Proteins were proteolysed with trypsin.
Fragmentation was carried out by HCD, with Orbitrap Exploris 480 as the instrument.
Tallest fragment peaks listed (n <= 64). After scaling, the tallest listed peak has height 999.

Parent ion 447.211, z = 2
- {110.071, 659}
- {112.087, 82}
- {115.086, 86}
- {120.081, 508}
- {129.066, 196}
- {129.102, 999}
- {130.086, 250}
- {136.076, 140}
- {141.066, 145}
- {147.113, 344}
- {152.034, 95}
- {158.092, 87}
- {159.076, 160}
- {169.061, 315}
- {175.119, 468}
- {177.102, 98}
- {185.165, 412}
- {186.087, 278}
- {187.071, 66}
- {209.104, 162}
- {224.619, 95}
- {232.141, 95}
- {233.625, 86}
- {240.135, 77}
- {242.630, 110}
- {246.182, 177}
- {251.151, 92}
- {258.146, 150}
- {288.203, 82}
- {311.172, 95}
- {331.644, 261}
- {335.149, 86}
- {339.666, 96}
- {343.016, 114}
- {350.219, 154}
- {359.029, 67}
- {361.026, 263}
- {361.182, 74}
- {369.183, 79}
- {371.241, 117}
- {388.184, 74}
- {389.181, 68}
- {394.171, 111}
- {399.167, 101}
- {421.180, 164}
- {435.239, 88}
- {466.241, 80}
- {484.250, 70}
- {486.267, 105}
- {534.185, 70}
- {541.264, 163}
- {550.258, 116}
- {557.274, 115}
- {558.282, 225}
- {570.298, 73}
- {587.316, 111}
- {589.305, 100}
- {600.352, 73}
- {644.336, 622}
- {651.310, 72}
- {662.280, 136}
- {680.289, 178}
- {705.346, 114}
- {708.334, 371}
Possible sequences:
- GQGTDM[Oxidation]LR: 99%
Calculated mass: 892.4073 Da | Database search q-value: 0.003 | Order not fixed by the main ion series: G1-Q2, T4-D5
Marked peaks:
* 175.119 = y1
* 288.203 = y2
* 435.239 = y3
* 651.310 = y5
* 708.334 = y6
* 186.087 = b2
* 371.241 = y3-64
* 486.267 = y4-64
* 587.316 = y5-64
* 644.336 = y6-64
* 169.061 = b2-17
* 158.092 = a2
* 112.087 = imm(R-17)